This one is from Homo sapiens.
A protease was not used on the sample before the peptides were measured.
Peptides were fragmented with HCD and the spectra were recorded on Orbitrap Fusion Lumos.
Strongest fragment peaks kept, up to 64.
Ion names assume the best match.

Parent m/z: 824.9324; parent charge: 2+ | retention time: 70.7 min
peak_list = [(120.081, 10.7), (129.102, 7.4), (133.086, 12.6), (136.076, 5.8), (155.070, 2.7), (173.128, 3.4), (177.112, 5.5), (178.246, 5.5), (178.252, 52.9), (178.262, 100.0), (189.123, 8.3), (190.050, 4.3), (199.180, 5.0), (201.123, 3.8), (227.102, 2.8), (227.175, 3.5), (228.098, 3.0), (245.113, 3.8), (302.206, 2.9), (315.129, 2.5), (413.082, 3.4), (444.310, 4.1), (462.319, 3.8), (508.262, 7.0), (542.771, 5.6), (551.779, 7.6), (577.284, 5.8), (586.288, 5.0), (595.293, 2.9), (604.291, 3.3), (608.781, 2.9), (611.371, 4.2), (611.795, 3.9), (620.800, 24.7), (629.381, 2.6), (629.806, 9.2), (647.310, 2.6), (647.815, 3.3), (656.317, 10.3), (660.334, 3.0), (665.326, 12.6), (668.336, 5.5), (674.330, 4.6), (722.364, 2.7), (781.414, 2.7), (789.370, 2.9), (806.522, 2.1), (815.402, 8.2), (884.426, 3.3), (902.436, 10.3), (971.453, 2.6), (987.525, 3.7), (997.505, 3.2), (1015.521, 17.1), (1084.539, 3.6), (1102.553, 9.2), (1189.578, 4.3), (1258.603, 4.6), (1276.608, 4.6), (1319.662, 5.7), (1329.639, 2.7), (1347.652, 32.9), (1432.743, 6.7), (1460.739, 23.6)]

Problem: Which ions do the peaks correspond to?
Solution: [(189.123, "y2"), (302.206, "y3"), (668.336, "b6"), (815.402, "b7"), (902.436, "b8"), (1015.521, "b9"), (508.262, "b9(2+)"), (1102.553, "b10"), (551.779, "b10(2+)"), (1189.578, "b11"), (595.293, "b11(2+)"), (1276.608, "b12"), (1347.652, "b13"), (674.330, "b13(2+)"), (1460.739, "b14"), (884.426, "b8-H2O"), (997.505, "b9-H2O"), (1084.539, "b10-H2O"), (542.771, "b10-H2O(2+)"), (586.288, "b11-H2O(2+)"), (1258.603, "b12-H2O"), (629.806, "b12-H2O(2+)"), (1329.639, "b13-H2O"), (665.326, "b13-H2O(2+)"), (722.364, "b14-NH3(2+)"), (987.525, "a9"), (1319.662, "a13"), (1432.743, "a14"), (120.081, "F immonium")]

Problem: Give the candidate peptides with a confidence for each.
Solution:
* GPLREDFSLSSSALIG (99%)

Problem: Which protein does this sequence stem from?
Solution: Amyloid beta precursor like protein 2 (APLP2, Q06481), residues 682 to 697.

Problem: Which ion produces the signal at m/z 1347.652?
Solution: The m/z 1347.652 peak is b13, meaning the first 13 residues (GPLREDFSLSSSA), charge 1+.

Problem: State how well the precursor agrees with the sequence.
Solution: Theoretical m/z = 824.9307, thus error = +2.1 ppm.